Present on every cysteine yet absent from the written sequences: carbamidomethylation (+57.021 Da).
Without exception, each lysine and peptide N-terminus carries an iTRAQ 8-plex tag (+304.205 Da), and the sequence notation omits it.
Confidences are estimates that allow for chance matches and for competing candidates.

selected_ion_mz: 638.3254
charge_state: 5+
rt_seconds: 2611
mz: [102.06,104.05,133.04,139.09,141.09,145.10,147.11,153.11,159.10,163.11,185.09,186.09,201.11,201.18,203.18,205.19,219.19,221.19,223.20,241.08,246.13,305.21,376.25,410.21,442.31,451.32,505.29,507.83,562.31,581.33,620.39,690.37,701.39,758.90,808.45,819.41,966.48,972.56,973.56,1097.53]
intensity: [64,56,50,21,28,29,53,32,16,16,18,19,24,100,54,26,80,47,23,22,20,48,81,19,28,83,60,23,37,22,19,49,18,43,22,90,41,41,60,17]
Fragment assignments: 451.32 = y1; 442.31 = y2++; 507.83 = y3++; 701.39 = y6++; 758.90 = y7++; 808.45 = y8++; 376.25 = b1; 505.29 = b2; 562.31 = b3; 690.37 = b4; 819.41 = b5; 966.48 = b6; 1097.53 = b7; 186.09 = int(GQ); 102.06 = imm E; 104.05 = imm M; 133.04 = imm C(cam); 305.21 = whole tag
Shortlist:
* AEGQEFMTTCLVDEEEMKK, 0.99
Modified residues: only the fixed ones; Molecular formula: C115[13C]21H223N32[15N]3O45S3; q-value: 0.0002; From protein: Inter-alpha-trypsin inhibitor heavy chain H1 (A0A8C2SJM5); Neutral mass: 3186.591 Da; Order taken from the database: T8-L11

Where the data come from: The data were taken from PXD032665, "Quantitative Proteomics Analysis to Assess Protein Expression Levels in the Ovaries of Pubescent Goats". Taxon: Capra hircus. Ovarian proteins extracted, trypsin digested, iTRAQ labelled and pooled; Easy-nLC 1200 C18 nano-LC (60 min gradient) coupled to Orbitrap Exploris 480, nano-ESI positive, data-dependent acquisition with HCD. Sample details: strain: Anhui white goat; material: ovary; itraq mix: prepubertal and pubertal ovaries. Proteins were subjected to digestion with trypsin.